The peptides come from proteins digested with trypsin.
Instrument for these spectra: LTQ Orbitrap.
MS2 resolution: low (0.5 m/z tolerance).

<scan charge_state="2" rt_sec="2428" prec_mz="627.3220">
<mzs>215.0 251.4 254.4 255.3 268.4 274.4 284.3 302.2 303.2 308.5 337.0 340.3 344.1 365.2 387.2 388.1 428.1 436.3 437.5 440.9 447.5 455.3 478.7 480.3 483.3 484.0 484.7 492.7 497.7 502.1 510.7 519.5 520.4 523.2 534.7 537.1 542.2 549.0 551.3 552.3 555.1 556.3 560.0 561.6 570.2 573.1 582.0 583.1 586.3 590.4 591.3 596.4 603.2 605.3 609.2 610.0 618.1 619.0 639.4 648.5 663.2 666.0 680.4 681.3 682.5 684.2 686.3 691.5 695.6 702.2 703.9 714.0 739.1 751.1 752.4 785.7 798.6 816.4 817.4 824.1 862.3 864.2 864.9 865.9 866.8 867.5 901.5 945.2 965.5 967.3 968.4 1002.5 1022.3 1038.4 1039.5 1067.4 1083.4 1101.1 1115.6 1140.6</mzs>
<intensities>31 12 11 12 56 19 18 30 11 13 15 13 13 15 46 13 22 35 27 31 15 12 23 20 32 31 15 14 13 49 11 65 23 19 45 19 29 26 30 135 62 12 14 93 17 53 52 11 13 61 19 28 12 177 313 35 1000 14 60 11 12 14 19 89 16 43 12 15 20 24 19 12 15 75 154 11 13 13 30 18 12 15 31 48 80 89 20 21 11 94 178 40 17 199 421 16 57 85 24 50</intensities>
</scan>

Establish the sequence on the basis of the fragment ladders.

Converting the precursor at m/z 627.3220 (2+) to neutral mass gives 1252.629 Da.

y ladder, read from the C-terminal end, beginning with water plus a proton (19.018):
y 552.3: +533.3 = residues not identified by this step
y 681.3: +129.0 = E
y 752.4: +71.1 = A
y 867.5: +115.1 = D
y 968.4: +100.9 = T
y 1039.5: +71.1 = A
y 1140.6: +101.1 = T
Gap between the last y ion and the whole peptide (MH+): 113.0 = L/I

b ladder (N-terminus first), start = proton (1.007):
b2 215.0: +214.0 = a mass that would fit D + V, or L/I + T
b4 387.2: +172.2 = a mass that would fit A + T, or D + G
b5 502.1: +114.9 = D
b6 573.1: +71.0 = A
b7 702.2: +129.1 = E
b8 817.4: +115.2 = D
b9 945.2: +127.8 = K/Q
b10 1002.5: +57.3 = G
Whole peptide (MH+, less water) minus the last b ion: 233.1 = residues not identified by this step

Putting the steps together: LTATDAED(K/Q)G[233.1]. This is not a full sequence. Read L as L or I.

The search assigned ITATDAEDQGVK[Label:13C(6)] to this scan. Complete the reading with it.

The gap of 233.1 is VK[Label:13C(6)], calculated 233.184.
Its calculated mass is 1252.624 Da, and the precursor gives 1252.629.

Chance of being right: 99%
Explained peaks:
618.1  p-H2O++
1039.5  y10
968.4  y9
752.4  y7
552.3  y5
561.6  y11-H2O++
867.5  y8
681.3  y6
1083.4  b11-H2O
573.1  b6
1140.6  y11
502.1  b5
387.2  b4
684.2  b7-H2O
1002.5  b10
215.0  b2
817.4  b8
702.2  b7
945.2  b9
388.1  b4 isotope